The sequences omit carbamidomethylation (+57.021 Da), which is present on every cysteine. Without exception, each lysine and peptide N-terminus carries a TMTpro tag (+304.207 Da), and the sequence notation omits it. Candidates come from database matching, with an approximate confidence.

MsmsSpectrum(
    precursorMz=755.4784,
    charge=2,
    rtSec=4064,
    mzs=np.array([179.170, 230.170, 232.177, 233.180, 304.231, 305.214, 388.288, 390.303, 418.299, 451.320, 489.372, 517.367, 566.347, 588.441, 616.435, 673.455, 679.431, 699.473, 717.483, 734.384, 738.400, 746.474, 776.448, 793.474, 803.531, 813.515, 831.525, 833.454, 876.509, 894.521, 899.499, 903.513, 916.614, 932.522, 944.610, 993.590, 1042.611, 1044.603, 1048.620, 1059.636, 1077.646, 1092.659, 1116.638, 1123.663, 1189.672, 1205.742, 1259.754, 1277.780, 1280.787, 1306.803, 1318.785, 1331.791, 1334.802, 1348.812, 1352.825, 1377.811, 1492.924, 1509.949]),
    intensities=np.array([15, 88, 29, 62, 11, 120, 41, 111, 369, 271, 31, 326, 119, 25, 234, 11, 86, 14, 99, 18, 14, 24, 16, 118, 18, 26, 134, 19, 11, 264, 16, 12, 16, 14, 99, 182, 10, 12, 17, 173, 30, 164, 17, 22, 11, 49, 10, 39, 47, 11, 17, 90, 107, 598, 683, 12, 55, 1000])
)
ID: LVVTNLDK
Estimated probability: 0.99
Other possibilities: none
Modifications: only the fixed ones; Molecular formula: C56[13C]14H122N12[15N]4O19; Theoretical neutral mass: 1508.9423 Da; Explained intensity: 65%; Bond coverage: 7 of 7; Protein match: Nck-associated protein 1 (Nckap1, P55161); Species: Rattus norvegicus; Residues the ladder does not order: none
Marked peaks:
- 1509.949: precursor
- 418.299: b1
- 517.367: b2
- 451.320: y1
- 894.521: y5
- 616.435: b3
- 993.590: y6
- 1059.636: b7
- 1092.659: y7
- 831.525: b5
- 305.214: tag ion
- 566.347: y2
- 793.474: y4
- 390.303: a1
- 944.610: b6
- 717.483: b4
- 679.431: y3
- 489.372: a2
- 813.515: b5-H2O
- 588.441: a3
- 746.474: precursor-H2O^2+
- 803.531: a5
- 916.614: a6
- 776.448: y4-NH3
- 699.473: b4-H2O
- 876.509: y5-H2O
- 1042.611: b7-NH3

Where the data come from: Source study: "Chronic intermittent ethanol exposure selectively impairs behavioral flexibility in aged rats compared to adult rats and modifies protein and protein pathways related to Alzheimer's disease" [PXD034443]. Sampled organism(s): Rattus norvegicus. Sample details: material: hippocampus; time: aged (70 weeks old at start); tmt mix: ethanol gavage and water gavage rats; fraction: 13. Enzyme: trypsin. MS instrument: Q Exactive HF.